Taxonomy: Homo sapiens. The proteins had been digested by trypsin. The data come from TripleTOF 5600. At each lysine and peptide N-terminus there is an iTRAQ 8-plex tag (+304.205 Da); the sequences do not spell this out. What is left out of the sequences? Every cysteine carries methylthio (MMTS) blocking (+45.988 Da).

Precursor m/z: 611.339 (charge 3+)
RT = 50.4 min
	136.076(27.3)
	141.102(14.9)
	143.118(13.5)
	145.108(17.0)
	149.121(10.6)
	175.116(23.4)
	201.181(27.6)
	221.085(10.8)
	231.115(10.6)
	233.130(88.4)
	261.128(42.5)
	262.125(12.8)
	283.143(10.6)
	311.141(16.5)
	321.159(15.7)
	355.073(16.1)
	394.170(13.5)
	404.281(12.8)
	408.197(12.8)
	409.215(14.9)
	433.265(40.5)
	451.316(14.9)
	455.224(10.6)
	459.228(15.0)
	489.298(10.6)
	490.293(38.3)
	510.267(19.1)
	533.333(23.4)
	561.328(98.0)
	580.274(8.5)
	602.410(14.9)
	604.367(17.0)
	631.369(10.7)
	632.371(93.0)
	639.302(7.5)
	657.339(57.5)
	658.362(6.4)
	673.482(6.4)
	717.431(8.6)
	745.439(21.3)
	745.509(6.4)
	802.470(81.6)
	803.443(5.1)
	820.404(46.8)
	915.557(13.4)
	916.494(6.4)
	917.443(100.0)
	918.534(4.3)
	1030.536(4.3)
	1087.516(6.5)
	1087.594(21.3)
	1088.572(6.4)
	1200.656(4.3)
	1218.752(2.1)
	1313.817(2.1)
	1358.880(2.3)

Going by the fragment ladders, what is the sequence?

Since the precursor at m/z 611.339 has charge 3+, its neutral mass is 1830.995 Da.

Here is the y series, read from the C-terminus and starting from water plus a proton (19.018):
y1 175.116: +156.098 = R
y3 409.215: +234.099 = a gap that could be A + Y, or F + S, or H + P
y4 510.267: +101.052 = T
y5 657.339: +147.072 = F
y6 820.404: +163.065 = Y
y7 917.443: +97.039 = P
y8 1030.536: +113.093 = L/I
y10 1200.656: +170.120 = a gap that could be A + V, or G + L/I
Mass difference, last y ion to MH+: 631.35 = residues left unassigned

b series, N-terminal end first, starting from the mass of a proton (1.007):
b1 433.265: +432.258 = Q with the terminal +304.21
b2 490.293: +57.028 = G
b3 561.328: +71.035 = A
b4 632.371: +71.043 = A
b5 745.439: +113.068 = L/I
b6 802.470: +57.031 = G
b7 915.557: +113.087 = L/I

From these steps alone: QGAALGLPYFT<234.099>R. L = Leu or Ile.

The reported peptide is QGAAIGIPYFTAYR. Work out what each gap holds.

The gap of 234.099 is AY, calculated 234.100.
Whole peptide: calculated 1830.994 Da, measured 1830.995.

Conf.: high, 99%
Fragment ions:
136.076 → immonium Y
175.116 → y1
283.143 → YF-CO internal
311.141 → YF internal
321.159 → y2-NH3
409.215 → y3
433.265 → b1
459.228 → y7(2+)
490.293 → b2
510.267 → y4
533.333 → a3
561.328 → b3
580.274 → PYFTA internal
604.367 → a4
632.371 → b4
657.339 → y5
745.439 → b5
802.470 → b6
820.404 → y6
915.557 → b7
917.443 → y7
1030.536 → y8
1200.656 → y10